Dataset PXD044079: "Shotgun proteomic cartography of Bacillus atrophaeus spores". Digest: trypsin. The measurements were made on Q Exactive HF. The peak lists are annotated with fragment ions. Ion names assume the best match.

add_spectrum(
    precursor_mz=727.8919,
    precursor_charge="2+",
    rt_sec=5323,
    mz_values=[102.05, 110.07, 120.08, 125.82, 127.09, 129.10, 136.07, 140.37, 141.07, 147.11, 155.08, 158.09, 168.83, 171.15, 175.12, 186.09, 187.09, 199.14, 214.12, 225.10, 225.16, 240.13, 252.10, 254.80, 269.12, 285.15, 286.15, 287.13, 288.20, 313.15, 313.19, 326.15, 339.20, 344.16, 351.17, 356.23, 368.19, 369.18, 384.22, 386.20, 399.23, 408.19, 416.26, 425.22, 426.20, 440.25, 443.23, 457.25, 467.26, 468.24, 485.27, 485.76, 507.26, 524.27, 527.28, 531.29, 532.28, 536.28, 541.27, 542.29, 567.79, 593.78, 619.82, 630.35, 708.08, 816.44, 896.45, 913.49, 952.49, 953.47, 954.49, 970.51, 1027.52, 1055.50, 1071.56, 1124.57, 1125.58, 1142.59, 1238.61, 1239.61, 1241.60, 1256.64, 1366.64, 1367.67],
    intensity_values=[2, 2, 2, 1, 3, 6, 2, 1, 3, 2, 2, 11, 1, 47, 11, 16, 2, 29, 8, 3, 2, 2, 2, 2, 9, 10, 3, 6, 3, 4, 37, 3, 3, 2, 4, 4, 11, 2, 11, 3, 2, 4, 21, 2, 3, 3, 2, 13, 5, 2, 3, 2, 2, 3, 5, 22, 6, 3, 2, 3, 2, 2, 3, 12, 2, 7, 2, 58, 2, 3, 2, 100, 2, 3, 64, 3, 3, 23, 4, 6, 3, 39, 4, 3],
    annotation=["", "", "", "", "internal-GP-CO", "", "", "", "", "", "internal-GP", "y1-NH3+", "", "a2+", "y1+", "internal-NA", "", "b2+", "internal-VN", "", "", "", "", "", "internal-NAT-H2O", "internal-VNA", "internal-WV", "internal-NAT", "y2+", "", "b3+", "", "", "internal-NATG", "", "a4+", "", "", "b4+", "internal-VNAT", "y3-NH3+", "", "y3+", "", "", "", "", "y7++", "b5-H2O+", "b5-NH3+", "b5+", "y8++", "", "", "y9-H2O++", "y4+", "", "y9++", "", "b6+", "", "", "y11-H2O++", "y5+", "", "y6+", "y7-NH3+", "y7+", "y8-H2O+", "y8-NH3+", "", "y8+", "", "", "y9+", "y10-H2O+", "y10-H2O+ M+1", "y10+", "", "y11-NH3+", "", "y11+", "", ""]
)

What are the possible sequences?
VVNATGPWVDQLR, probability 99%

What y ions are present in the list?
y1, y2, y3, y4, y5, y6, y7, y8, y9, y10 and y11.